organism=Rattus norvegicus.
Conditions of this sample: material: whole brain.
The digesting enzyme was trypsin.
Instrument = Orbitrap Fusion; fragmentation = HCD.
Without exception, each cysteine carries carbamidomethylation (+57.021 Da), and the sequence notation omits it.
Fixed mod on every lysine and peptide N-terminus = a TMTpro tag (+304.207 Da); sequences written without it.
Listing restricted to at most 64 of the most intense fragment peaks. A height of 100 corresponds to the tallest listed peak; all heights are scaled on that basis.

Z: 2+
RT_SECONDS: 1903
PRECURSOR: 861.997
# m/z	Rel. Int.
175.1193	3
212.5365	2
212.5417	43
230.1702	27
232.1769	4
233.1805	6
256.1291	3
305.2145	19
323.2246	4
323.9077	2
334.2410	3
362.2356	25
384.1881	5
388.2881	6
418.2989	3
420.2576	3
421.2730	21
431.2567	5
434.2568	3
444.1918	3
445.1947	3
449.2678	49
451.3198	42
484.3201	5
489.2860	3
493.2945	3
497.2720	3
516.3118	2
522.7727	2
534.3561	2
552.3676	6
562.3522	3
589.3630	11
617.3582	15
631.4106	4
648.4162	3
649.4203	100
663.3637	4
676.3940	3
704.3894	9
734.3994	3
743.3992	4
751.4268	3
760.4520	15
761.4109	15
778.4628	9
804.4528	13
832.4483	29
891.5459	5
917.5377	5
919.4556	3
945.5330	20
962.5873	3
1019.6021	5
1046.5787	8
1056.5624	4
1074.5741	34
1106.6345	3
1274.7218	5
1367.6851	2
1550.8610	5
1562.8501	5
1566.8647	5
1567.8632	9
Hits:
* GSPASGALEPTK | near certain, 99%
Elemental formula: C63[13C]14H129N15[15N]4O24; Theoretical neutral mass: 1721.9809 Da; Intensity explained: 74%; Bond coverage: 10 of 11; Precursor neutral mass: 1721.979 Da; Stretches of unproven order: P3-A4
Labelled peaks:
256.13: internal SPA
305.21: tag ion
334.24: a1
362.24: b1
384.19: internal PASGA
421.27: a2
431.26: b2-H2O
449.27: b2
451.32: y1
497.27: internal PASGAL
534.36: y2-H2O
552.37: y2
589.36: a4
617.36: b4
631.41: y3-H2O
649.42: y3
676.39: a5
704.39: b5
743.40: b6-H2O
760.45: y4-H2O
761.41: b6
778.46: y4
804.45: a7
832.45: b7
891.55: y5
917.54: a8
945.53: b8
962.59: y6
1019.60: y7
1046.58: a9
1056.56: b9-H2O
1074.57: b9
1106.63: y8
1274.72: y10